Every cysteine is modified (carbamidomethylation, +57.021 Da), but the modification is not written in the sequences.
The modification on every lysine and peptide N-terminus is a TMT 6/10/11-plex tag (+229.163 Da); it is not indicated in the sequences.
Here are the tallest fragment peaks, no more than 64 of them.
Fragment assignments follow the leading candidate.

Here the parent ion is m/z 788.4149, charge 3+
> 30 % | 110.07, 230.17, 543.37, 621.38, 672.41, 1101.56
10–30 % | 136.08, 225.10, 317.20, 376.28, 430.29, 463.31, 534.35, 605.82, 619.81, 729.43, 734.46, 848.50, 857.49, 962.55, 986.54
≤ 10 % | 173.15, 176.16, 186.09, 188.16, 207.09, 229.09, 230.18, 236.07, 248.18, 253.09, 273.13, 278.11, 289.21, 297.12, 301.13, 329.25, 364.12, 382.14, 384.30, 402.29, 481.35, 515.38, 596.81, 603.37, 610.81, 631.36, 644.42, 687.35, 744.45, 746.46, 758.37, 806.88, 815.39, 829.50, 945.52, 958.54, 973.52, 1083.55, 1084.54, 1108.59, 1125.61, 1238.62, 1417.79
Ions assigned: {"110.07": "immonium H", "136.08": "immonium Y", "186.09": "internal GQ", "225.10": "internal DH-CO", "229.09": "internal NN", "230.17": "intact tag", "253.09": "internal DH", "273.13": "internal HY-CO", "278.11": "internal YN", "289.21": "a1", "301.13": "internal HY", "317.20": "b1", "364.12": "internal EDH-H2O", "376.28": "y1", "382.14": "internal EDH", "402.29": "a2", "430.29": "b2", "463.31": "y2", "515.38": "a3", "534.35": "y3", "543.37": "b3", "603.37": "y4-H2O", "610.81": "b9-H2O++", "619.81": "b9++", "621.38": "y4", "644.42": "a4", "672.41": "b4", "729.43": "b5", "734.46": "y5", "758.37": "b11++", "806.88": "b12-NH3++", "815.39": "b12++", "829.50": "a6", "848.50": "y6", "857.49": "b6", "945.52": "y7-NH3", "958.54": "a7", "962.55": "y7", "986.54": "b7", "1083.55": "b8-H2O", "1084.54": "b8-NH3", "1101.56": "b8", "1108.59": "y8-NH3", "1125.61": "y8", "1238.62": "b9"}
Putative peptide: SLLEGQEDHYNNLSASK, 99%
Precursor mass error: +2.5 ppm | Explained intensity: 88% | Bonds covered: 16 of 16 | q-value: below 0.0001 | Protein's organism: Homo sapiens | Neutral mass: 2362.223 Da | Order taken from the database: none

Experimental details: The specimen is from Homo sapiens. The sample: run type: fraction series; material: cells; fraction: 6. The proteins underwent trypsin digestion. Fragmentation by HCD; spectra measured on Q Exactive HF.